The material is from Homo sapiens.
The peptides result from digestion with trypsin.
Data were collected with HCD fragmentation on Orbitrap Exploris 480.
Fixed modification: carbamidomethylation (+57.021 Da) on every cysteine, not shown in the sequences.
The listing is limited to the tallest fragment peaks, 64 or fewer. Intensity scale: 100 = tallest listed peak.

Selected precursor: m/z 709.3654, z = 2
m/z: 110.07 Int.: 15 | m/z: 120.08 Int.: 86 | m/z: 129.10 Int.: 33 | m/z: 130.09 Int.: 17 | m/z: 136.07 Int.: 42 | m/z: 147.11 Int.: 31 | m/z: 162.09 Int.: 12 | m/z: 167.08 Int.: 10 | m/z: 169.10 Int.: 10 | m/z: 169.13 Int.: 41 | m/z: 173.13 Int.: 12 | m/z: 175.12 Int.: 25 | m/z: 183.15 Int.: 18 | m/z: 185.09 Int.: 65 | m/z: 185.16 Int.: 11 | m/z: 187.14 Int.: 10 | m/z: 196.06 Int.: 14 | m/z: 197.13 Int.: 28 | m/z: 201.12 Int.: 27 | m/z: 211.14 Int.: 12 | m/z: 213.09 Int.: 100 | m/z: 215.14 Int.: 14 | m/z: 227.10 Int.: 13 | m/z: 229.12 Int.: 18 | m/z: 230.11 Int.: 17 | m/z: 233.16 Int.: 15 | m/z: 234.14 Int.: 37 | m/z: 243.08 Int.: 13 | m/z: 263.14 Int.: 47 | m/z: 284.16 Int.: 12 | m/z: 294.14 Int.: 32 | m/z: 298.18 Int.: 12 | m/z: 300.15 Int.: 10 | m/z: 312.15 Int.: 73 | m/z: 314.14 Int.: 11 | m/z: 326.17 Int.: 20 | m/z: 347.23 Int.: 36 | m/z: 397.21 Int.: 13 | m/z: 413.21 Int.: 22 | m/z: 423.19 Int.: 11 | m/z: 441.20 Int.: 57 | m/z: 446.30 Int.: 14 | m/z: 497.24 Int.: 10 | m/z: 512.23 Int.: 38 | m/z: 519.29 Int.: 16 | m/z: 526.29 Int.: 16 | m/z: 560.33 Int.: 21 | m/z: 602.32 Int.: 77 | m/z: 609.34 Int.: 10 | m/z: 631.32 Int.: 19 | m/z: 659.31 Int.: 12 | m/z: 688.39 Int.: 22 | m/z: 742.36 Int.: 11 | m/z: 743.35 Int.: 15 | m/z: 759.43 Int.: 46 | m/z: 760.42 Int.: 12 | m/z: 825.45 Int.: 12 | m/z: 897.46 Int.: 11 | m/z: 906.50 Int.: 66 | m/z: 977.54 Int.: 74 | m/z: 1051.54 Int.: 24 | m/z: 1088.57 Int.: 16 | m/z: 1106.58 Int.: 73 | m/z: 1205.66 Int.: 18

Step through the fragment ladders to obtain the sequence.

Precursor record: m/z 709.3654 | charge 2+ | neutral mass 1416.716 Da.

y series | from C-terminus | start H2O + H+ (19.018):
y1 147.11: +128.09 = K
y2 234.14: +87.03 = S
y3 347.23: +113.09 = L/I
y4 446.30: +99.07 = V
y5 560.33: +114.03 = N
y6 688.39: +128.06 = Q
y7 759.43: +71.04 = A
y8 906.50: +147.07 = F
y9 977.54: +71.04 = A
y10 1106.58: +129.04 = E
y11 1205.66: +99.08 = V
Step from the last y ion to MH+: 212.06 = possibly D + P

Here is the b series, read from the N-terminus and starting from a proton (1.007):
b2 213.09: +212.08 = possibly D + P
b3 312.15: +99.06 = V
b4 441.20: +129.05 = E
b5 512.23: +71.03 = A
b6 659.31: +147.08 = F

From these steps alone: {212.08}VEAFAQNVLSK. L = Leu or Ile.

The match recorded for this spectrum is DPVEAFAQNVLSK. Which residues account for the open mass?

- DP: calculated 212.080, observed 212.08
Calculated mass 1416.725 Da; observed 1416.716 Da.

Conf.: 99%
Ions assigned: 120.08: imm(F), 129.10: y1-H2O, 130.09: y1-NH3, 147.11: y1, 169.13: internal PV-CO, 173.13: internal LS-CO, 185.09: a2, 197.13: internal PV, 201.12: internal LS, 213.09: b2, 229.12: internal VE, 234.14: y2, 284.16: a3, 294.14: b3-H2O, 300.15: internal VEA, 312.15: b3, 314.14: internal AQN, 326.17: internal PVE, 347.23: y3, 397.21: internal PVEA, 423.19: b4-H2O, 441.20: b4, 446.30: y4, 512.23: b5, 560.33: y5, 659.31: b6, 688.39: y6, 759.43: y7, 906.50: y8, 977.54: y9, 1088.57: y10-H2O, 1106.58: y10, 1205.66: y11